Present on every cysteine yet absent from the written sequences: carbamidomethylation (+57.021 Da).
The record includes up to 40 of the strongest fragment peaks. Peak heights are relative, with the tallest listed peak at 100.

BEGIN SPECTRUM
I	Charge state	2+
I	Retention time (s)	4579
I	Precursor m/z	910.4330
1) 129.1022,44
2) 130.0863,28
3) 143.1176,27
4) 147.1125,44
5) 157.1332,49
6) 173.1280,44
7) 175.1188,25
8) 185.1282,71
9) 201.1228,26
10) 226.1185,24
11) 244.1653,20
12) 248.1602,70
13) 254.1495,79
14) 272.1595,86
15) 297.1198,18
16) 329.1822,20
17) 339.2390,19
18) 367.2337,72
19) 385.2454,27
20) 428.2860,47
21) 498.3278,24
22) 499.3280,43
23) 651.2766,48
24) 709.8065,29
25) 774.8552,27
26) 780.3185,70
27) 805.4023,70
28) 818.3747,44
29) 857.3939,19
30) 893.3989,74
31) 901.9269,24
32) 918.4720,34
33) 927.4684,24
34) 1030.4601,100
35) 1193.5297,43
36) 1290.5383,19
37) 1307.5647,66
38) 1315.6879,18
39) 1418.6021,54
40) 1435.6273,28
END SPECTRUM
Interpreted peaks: 129.10 (y1-H2O); 130.09 (y1-NH3); 147.11 (y1); 157.13 (a2); 173.13 (int. LS-CO); 185.13 (b2); 201.12 (int. LS); 244.17 (a3); 248.16 (y2); 254.15 (b3-H2O); 272.16 (b3); 329.18 (int. SIQ); 367.23 (b4-H2O); 385.25 (b4); 651.28 (y5); 709.81 (y11-NH3 2+); 774.86 (y12 2+); 780.32 (y6); 818.37 (y13 2+); 893.40 (y7); 901.93 (p-NH3 2+); 927.47 (b8); 1030.46 (y8); 1193.53 (y9); 1290.54 (y10-NH3); 1307.56 (y10); 1418.60 (y11-NH3); 1435.63 (y11)
Ranking: {"ALSIQNYHLECNETK": "99%"}
Molecular formula: C77H122N22O27S
Calculated mass: 1818.8570 Da
Error: -3.1 ppm
Explained intensity: 78%
Protein match: Spectrin beta chain, non-erythrocytic 1 (Sptbn1, Q62261)
Taxon: Mus musculus
Cleavage: one end was not made by the enzyme
Order not shown by the fragments: A1-L2, C11-E13

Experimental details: The sample was obtained from Mus musculus. Experimental condition: genotype: wild type. The proteins underwent trypsin digestion. The fragmentation method was HCD, and the measurements were made on Q Exactive Plus.